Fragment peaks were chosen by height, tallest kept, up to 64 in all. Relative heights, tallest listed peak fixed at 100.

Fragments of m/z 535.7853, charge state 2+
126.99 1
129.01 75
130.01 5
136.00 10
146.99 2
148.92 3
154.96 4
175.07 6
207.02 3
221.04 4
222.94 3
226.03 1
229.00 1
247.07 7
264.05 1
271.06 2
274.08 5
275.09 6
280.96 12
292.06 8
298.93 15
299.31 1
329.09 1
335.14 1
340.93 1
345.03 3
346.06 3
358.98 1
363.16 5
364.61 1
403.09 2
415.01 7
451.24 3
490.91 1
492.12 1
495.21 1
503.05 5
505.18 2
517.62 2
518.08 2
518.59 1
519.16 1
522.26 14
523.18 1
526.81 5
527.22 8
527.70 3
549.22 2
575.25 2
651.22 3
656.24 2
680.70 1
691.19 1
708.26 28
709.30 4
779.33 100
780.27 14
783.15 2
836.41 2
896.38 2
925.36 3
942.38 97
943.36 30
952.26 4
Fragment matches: 779.33: y7+; 942.38: y8+; 943.36: y8+ M+1; 708.26: y6+; 522.26: y4+; 780.27: y7+ M+1; 136.00: imm Y; 292.06: b2+; 175.07: y1+; 275.09: b2-NH3+; 363.16: b3+; 526.81: p-H2O++; 274.08: b2-H2O+; 709.30: y6+ M+1; 345.03: b3-H2O+; 925.36: y8-NH3+; 451.24: y3+; 651.22: y5+; 783.15: b7+; 896.38: b8+; 549.22: b5+; 523.18: y4+ M+1
Plausible peptides:
- KYAGEAYLR (confidence 99%)
PTMs: none
Molecular formula: C49H75N13O14
Calculated mass: 1069.5556 Da
Matched intensity: 64%
Cleavages seen: 8 of 8
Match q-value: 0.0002

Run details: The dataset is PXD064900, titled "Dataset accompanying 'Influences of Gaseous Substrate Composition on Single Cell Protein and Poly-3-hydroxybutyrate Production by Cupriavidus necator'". In terms of species, the sample is from Cupriavidus necator H16. Experimental condition: strain: H16 (ATCC 17699); material: cell pellet; medium: defined minimal medium DSM 55 modified. Proteins were proteolysed with trypsin. Data were collected on Orbitrap Fusion Lumos. MS2 resolution: low (0.5 m/z tolerance).